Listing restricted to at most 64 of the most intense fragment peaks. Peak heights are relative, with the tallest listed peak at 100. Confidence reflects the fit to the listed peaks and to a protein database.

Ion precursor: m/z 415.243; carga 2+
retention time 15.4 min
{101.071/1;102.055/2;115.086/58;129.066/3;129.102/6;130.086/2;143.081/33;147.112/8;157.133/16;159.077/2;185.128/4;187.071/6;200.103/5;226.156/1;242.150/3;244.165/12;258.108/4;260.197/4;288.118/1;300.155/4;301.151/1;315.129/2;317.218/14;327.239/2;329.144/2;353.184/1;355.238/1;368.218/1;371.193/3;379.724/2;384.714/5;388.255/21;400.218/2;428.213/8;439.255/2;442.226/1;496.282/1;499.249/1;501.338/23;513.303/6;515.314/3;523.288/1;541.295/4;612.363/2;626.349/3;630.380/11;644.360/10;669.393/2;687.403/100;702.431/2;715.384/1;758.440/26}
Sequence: AAGEIAGLK (very high, 99%)
Mods: none; Chemical formula: C36H64N10O12; Monoisotopic mass: 828.4705 Da; Intensity explained: 83%; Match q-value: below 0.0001; Protein's organism: Akkermansia muciniphila; Observed mass: 828.471 Da
Matched peaks: internal AG-CO 101.071, E immonium 102.055, a2 115.086, internal AG 129.066, y1-H2O 129.102, y1-NH3 130.086, b2 143.081, y1 147.112, internal IA-CO 157.133, internal GE-CO 159.077, internal IA 185.128, internal GE 187.071, b3 200.103, internal IAG 242.150, internal AGE 258.108, y2 260.197, internal GEI 300.155, a4 301.151, y3 317.218, b4 329.144, internal AGEI 371.193, y8²⁺ 379.724, y4 388.255, b5 442.226, y5 501.338, y6 630.380, y7-H2O 669.393, y7 687.403, y8 758.440

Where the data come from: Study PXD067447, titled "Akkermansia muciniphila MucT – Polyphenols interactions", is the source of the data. Material from Akkermansia muciniphila ATCC BAA-835 was analysed. Sample details: strain: MucT (ATCC BAA-835); material: cells; medium: basal medium; treatment: vehicle control; time: 21 h. Digest: trypsin. Instrument: Orbitrap Exploris 480 (fragmentation by HCD).